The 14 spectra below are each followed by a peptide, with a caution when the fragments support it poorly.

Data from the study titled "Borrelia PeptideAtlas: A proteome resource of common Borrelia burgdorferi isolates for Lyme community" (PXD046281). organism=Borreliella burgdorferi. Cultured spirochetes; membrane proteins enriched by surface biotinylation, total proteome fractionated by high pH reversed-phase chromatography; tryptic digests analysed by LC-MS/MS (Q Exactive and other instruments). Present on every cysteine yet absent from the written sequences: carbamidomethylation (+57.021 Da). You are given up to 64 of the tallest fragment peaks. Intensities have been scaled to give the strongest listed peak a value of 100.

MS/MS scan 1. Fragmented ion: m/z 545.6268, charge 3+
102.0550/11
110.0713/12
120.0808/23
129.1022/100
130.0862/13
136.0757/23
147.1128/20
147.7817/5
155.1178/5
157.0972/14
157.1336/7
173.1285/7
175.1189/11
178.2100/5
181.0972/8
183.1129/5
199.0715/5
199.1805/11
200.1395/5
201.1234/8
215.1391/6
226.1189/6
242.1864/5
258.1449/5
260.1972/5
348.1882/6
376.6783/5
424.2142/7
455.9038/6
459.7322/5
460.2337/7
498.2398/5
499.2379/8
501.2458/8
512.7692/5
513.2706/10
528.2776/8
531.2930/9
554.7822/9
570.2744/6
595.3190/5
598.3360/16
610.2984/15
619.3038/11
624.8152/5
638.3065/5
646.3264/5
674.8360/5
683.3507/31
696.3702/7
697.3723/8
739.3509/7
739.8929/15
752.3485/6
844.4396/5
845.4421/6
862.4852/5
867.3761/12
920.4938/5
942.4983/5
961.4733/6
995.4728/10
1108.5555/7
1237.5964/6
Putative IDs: {"[+42.0106]-ILKEIKDNHYYR as its M+1 isotope": "highly likely, 90%"}
Monoisotopic mass: 1632.8624 Da
Cleavages seen: 10 of 11
Order not shown by the fragments: none
Peak labels:
Imm-E 102.0550
Imm-H 110.0713
Imm-Y 136.0757
y1+ 175.1189
y5++ 376.6783
y10+++ 455.9038
y7++ 498.2398
y3+ 501.2458
y8++ 554.7822
y9-H2O++ 610.2984
y9++ 619.3038
y4+ 638.3065
y10-NH3++ 674.8360
y10++ 683.3507
y11++ 739.8929
y5+ 752.3485
y6+ 867.3761
y7+ 995.4728
y8+ 1108.5555
y9+ 1237.5964

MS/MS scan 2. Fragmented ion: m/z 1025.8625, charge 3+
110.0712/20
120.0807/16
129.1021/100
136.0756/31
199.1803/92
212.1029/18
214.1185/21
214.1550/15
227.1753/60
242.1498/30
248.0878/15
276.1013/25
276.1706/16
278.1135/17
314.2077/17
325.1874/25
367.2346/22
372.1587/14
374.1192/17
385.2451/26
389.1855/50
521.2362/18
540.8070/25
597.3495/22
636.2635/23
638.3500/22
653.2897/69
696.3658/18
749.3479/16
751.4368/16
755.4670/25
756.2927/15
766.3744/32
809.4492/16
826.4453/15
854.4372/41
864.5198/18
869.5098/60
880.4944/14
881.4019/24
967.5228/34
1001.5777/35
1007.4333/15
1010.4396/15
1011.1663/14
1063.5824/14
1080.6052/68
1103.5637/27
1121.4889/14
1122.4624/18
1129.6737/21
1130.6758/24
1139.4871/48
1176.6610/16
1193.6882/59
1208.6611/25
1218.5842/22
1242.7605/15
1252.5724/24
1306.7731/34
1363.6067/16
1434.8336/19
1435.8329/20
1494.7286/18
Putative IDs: {"IISALKENPNILQIM[+15.9949]QIEEDIKNYDN as its M+1 isotope": "almost certain, 98%"}
Monoisotopic mass: 3073.5642 Da
Cleavages seen: 16 of 25
Order not shown by the fragments: L5-E7, P9-N10, I14-Q16, K22-Y24, D25-N26
Peak labels:
Imm-Y 136.0756
a2+ 199.1803
int(NP) 212.1029
int(LQ-CO) 214.1550
b2+ 227.1753
int(LQ) 242.1498
y2+ 248.0878
int(M[+15.9949]Q) 276.1013
int(NY) 278.1135
b3+ 314.2077
int(PNI) 325.1874
b4-H2O+ 367.2346
int(EED) 374.1192
b4+ 385.2451
int(QIM[+15.9949]) 389.1855
int(KNYD) 521.2362
b10++ 540.8070
b11++ 597.3495
y5-NH3+ 636.2635
y5+ 653.2897
y6-NH3+ 749.3479
b7+ 755.4670
y6+ 766.3744
b8+ 869.5098
y7+ 881.4019
y8+ 1010.4396
b10-NH3+ 1063.5824
b10+ 1080.6052
y9-NH3+ 1122.4624
y9+ 1139.4871
b11-NH3+ 1176.6610
b11+ 1193.6882
y10+ 1252.5724
b12+ 1306.7731
y11-NH3+ 1363.6067
b13+ 1434.8336
b13+ 13C 1435.8329

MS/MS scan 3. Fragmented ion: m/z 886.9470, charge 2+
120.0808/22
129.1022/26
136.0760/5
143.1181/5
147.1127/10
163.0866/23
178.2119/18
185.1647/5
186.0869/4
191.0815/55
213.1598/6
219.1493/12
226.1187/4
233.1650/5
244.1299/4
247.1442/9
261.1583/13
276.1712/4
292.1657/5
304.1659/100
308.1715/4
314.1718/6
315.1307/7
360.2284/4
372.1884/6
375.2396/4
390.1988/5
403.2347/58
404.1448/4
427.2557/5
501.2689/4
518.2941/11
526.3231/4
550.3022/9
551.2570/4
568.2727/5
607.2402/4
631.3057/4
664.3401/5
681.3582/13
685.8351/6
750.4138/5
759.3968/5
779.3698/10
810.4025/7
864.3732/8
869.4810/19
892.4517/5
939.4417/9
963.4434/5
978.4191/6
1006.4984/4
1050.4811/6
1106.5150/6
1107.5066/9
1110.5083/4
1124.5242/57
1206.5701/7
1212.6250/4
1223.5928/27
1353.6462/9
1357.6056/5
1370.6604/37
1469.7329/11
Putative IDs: {"[+42.0106]-FLVFVGQEEYKENK as its M+1 isotope": "almost certain, 99%"}
Monoisotopic mass: 1770.8829 Da
Cleavages seen: 11 of 13
Order not shown by the fragments: F1-L2, G6-Q7
Peak labels:
Imm-F 120.0808
y1-H2O+ 129.1022
Imm-Y 136.0760
y1+ 147.1127
y2-NH3+ 244.1299
y2+ 261.1583
int(FVG) 304.1659
int(GQE) 315.1307
int(LVF) 360.2284
y3-H2O+ 372.1884
y3+ 390.1988
int(VFVG) 403.2347
y4-NH3+ 501.2689
y4+ 518.2941
y5+ 681.3582
y11++ 685.8351
y6+ 810.4025
y7+ 939.4417
y8-NH3+ 1050.4811
y9-H2O+ 1106.5150
y9-NH3+ 1107.5066
y9+ 1124.5242
y10-NH3+ 1206.5701
y10+ 1223.5928
y11-NH3+ 1353.6462
y11+ 1370.6604
y12+ 1469.7329

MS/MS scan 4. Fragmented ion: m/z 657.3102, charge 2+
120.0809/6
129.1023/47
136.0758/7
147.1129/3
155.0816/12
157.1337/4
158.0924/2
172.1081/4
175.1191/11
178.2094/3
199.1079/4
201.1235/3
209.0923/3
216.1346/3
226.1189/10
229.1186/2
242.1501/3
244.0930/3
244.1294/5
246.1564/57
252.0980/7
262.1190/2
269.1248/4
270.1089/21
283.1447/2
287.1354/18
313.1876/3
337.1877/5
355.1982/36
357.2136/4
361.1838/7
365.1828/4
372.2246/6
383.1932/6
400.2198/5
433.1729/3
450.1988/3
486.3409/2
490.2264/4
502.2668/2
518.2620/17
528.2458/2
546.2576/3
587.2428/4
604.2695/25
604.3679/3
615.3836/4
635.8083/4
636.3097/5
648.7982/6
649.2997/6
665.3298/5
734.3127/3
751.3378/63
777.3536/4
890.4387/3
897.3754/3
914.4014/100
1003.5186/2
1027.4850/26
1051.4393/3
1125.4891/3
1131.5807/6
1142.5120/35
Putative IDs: no peptide assigned

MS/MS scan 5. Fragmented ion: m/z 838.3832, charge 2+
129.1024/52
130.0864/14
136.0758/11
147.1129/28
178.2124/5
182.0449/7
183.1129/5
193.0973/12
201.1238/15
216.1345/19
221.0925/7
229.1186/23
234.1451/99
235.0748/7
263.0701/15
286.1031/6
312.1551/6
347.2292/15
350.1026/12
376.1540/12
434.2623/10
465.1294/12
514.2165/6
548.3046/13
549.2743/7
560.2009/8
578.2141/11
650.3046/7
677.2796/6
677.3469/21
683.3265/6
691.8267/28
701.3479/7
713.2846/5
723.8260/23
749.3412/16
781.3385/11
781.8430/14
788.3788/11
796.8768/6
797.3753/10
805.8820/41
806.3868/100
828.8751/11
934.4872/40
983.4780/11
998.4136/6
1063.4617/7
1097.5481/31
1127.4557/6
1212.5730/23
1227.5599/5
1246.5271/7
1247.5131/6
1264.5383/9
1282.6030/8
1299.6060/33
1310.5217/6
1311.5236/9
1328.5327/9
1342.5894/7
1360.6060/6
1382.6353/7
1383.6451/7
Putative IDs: {"LDM[+15.9949]SDYKEENSISK as its M+1 isotope": "almost certain, 99%"}
Monoisotopic mass: 1673.7454 Da
Cleavages seen: 13 of 13
Order not shown by the fragments: none
Peak labels:
y1-H2O+ 129.1024
y1-NH3+ 130.0864
Imm-Y 136.0758
y1+ 147.1129
a2+ 201.1238
y2-H2O+ 216.1345
b2+ 229.1186
y2+ 234.1451
int(M[+15.9949]S) 235.0748
int(DM[+15.9949]) 263.0701
b3-CH4SO+ 312.1551
y3+ 347.2292
int(DM[+15.9949]S) 350.1026
b3+ 376.1540
y4+ 434.2623
int(DM[+15.9949]SD) 465.1294
b5-CH4SO+ 514.2165
y5+ 548.3046
y9++ 549.2743
b5-H2O+ 560.2009
b5+ 578.2141
y11++ 650.3046
b6-CH4SO+ 677.2796
y6+ 677.3469
y12-CH4SO++ 691.8267
y12++ 723.8260
y13-CH4SO++ 749.3412
y13++ 781.3385
y13++ 13C 781.8430
y7-H2O+ 788.3788
prec-CH4SO++ 805.8820
y7+ 806.3868
prec-H2O++ 828.8751
y8+ 934.4872
b8+ 998.4136
b9-CH4SO+ 1063.4617
y9+ 1097.5481
b9+ 1127.4557
y10+ 1212.5730
b11-CH4SO+ 1264.5383
y11+ 1299.6060
b11-H2O+ 1310.5217
b11-H2O+ 13C 1311.5236
b11+ 1328.5327
y12-CH4SO+ 1382.6353
y12-CH4SO+ 13C 1383.6451

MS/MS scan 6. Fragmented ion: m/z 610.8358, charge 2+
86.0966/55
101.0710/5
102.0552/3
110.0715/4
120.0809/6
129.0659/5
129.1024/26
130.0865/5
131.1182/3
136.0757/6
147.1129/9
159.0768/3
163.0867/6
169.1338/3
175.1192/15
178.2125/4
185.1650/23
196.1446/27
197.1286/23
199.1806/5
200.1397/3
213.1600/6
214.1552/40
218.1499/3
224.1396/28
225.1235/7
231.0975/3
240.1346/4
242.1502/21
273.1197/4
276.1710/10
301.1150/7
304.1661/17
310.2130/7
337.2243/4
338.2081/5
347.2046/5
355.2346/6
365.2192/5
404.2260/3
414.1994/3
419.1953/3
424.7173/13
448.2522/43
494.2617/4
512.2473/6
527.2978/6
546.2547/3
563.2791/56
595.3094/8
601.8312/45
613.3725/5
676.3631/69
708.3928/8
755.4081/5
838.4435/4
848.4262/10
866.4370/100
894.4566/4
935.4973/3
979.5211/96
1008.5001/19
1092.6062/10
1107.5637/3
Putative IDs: none found

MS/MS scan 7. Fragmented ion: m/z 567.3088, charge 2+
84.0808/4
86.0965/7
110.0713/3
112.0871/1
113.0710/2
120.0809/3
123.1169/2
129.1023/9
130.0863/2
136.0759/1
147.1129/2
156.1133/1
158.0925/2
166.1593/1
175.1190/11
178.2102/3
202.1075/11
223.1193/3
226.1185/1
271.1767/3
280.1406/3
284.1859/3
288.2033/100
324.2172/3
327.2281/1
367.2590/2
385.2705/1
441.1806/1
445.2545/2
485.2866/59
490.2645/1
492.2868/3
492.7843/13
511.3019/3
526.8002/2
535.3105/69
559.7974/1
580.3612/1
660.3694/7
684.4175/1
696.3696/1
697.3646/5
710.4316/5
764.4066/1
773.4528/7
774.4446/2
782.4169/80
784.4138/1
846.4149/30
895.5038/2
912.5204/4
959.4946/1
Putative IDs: no reliable match

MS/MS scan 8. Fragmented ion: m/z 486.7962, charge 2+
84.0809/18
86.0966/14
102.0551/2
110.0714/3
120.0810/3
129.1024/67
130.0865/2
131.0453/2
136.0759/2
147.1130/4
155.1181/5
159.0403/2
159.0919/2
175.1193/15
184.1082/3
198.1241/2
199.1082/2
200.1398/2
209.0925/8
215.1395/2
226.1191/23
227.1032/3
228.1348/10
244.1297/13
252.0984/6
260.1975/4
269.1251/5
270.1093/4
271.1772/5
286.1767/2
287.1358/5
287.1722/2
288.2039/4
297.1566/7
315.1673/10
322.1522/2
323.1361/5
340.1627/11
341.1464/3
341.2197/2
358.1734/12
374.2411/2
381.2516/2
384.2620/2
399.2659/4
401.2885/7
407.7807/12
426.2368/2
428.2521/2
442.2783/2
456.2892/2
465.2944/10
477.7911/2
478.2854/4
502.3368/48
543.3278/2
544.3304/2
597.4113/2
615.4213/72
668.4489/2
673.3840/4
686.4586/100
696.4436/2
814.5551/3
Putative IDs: {"[+42.0106]-DKAITLLR as its M+1 isotope": "highly likely, 90%"}
Monoisotopic mass: 970.5811 Da
Cleavages seen: 7 of 7
Order not shown by the fragments: none
Peak labels:
Imm-K-NH3 84.0809
Imm-L/I 86.0966
y1+ 175.1193
int(KA) 200.1398
int(IT) 215.1395
y2-NH3+ 271.1772
int(AIT) 286.1767
y2+ 288.2039
y3-NH3+ 384.2620
y7-NH3++ 399.2659
y3+ 401.2885
y7++ 407.7807
prec-NH3++ 477.7911
prec-NH3++ 13C 478.2854
y4+ 502.3368
y5-H2O+ 597.4113
y5+ 615.4213
y6-H2O+ 668.4489
y6+ 686.4586
y7+ 814.5551

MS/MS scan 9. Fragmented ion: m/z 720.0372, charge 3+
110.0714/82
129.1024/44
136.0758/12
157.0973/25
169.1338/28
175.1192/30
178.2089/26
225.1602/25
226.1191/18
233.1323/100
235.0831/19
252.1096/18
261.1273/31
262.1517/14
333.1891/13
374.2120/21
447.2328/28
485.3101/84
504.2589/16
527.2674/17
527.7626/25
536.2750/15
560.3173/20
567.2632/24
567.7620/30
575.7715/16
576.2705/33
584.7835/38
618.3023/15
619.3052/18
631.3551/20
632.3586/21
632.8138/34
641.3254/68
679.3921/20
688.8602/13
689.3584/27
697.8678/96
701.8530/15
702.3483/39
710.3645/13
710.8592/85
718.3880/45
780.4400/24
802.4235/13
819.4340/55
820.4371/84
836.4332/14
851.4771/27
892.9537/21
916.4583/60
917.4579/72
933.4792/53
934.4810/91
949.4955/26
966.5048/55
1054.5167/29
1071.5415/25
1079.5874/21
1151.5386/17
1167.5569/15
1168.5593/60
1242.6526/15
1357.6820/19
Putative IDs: {"M[+15.9949]IINGQKDYLDATGHPQLK": "almost certain, 99%"}
Monoisotopic mass: 2157.0888 Da
Cleavages seen: 10 of 18
Order not shown by the fragments: M1-I2, N4-K7, G14-H15, P16-K19
Peak labels:
Imm-H 110.0714
y1-H2O+ 129.1024
Imm-Y 136.0758
a2+ 233.1323
b2+ 261.1273
b3+ 374.2120
y4+ 485.3101
b5-H2O+ 527.2674
y6+ 679.3921
y7+ 780.4400
y8+ 851.4771
y16++ 892.9537
b8+ 916.4583
y17++ 949.4955
y9+ 966.5048
y10+ 1079.5874
y11+ 1242.6526
y12+ 1357.6820

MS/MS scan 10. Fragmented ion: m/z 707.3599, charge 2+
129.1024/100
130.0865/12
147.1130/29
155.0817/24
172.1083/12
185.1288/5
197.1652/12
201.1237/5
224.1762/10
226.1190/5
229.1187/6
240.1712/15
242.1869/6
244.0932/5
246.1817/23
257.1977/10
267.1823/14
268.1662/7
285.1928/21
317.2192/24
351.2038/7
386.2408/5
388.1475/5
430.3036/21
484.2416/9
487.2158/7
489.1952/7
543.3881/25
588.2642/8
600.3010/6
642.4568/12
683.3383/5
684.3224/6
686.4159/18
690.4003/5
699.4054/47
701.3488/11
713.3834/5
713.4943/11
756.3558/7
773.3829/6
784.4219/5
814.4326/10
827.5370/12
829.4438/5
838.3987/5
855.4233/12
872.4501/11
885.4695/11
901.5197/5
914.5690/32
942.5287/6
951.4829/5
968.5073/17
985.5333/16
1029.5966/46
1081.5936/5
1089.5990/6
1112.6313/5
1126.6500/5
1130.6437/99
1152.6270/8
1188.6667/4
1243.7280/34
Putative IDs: not identified

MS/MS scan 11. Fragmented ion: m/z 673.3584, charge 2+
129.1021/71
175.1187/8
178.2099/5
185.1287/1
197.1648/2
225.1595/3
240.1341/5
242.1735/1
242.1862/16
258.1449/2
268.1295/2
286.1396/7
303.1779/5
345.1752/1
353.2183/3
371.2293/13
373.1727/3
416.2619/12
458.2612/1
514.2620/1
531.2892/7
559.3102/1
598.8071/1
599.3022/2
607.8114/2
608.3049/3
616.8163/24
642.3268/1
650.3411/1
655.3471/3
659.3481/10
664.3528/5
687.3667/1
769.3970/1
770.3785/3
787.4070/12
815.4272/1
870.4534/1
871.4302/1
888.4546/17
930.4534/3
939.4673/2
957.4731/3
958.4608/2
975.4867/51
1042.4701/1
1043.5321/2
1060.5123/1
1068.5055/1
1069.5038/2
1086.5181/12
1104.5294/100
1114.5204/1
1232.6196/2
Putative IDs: none found

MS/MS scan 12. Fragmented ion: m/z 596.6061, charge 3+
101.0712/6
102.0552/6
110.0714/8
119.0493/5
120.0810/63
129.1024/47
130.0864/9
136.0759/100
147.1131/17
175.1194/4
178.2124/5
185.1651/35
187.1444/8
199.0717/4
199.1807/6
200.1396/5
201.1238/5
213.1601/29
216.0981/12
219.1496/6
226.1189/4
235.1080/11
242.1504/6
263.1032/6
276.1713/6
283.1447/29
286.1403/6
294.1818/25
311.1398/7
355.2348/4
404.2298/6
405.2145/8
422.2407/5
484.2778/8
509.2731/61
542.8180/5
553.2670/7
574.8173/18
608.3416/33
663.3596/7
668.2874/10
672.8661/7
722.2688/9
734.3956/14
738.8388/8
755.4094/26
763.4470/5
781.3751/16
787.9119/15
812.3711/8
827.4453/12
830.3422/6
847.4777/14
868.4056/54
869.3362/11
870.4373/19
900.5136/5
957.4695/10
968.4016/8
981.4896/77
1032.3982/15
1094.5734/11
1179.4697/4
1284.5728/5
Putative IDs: {"YFKDM[+15.9949]ESDFVSQFK as its M+1 isotope": "almost certain, 99%"}
Monoisotopic mass: 1785.7920 Da
Cleavages seen: 10 of 13
Order not shown by the fragments: K3-E6
Peak labels:
Imm-Q 101.0712
Imm-E 102.0552
Imm-F 120.0810
y1-H2O+ 129.1024
y1-NH3+ 130.0864
Imm-Y 136.0759
y1+ 147.1131
int(SQ) 216.0981
int(DF-CO) 235.1080
int(DF) 263.1032
y2-H2O+ 276.1713
a2+ 283.1447
y2+ 294.1818
b2+ 311.1398
y3-H2O+ 404.2298
y3-NH3+ 405.2145
y3+ 422.2407
y4+ 509.2731
y5+ 608.3416
y12++ 738.8388
y6+ 755.4094
y13++ 812.3711
b6+ 830.3422
y7+ 870.4373
y8+ 957.4695
b8-CH4SO+ 968.4016
b8+ 1032.3982
b9+ 1179.4697
y11-CH4SO+ 1284.5728

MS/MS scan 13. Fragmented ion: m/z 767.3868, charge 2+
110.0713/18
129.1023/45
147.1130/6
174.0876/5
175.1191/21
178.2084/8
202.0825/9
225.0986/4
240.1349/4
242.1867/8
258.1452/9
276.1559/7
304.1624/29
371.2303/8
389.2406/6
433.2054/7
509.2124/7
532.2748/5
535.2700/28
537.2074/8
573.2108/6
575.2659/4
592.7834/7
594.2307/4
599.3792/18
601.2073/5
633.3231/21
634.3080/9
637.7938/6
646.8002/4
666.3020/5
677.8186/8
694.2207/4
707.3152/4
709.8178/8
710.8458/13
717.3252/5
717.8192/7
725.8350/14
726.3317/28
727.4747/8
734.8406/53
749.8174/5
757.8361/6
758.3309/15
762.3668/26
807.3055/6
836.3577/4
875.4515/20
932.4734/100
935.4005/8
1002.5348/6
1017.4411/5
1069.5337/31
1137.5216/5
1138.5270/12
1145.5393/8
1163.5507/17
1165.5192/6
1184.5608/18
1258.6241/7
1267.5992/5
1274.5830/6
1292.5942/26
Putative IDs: unidentified

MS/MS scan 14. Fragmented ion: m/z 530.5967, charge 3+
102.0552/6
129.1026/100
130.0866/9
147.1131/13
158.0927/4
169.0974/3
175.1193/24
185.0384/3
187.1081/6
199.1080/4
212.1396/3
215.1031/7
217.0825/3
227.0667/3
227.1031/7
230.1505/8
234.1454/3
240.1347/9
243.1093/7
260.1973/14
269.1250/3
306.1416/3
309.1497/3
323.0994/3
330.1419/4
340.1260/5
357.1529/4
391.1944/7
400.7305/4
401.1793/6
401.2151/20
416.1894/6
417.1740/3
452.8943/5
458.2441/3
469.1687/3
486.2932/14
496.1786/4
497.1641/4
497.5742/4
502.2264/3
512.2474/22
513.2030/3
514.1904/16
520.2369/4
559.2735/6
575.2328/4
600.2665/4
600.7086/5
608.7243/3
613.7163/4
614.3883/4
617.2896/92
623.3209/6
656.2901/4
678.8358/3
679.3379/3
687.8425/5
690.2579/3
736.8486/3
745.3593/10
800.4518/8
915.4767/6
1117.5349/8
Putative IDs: {"VDEKSDN[+0.9840]GEKPEIK as its M+1 isotope": "almost certain, 99%"}
Monoisotopic mass: 1587.7628 Da
Cleavages seen: 11 of 13
Order not shown by the fragments: G8-E9, P11-E12
Peak labels:
Imm-E 102.0552
y1-H2O+ 129.1026
y1-NH3+ 130.0866
y1+ 147.1131
a2+ 187.1081
b2+ 215.1031
y2+ 260.1973
y7++ 400.7305
y8++ 458.2441
y4+ 486.2932
b5+ 559.2735
y5+ 614.3883
y11++ 623.3209
b6-H2O+ 656.2901
y12-H2O++ 678.8358
y12-H2O++ 13C 679.3379
y12++ 687.8425
y13-NH3++ 736.8486
y13++ 745.3593
y7+ 800.4518
y8+ 915.4767
y10+ 1117.5349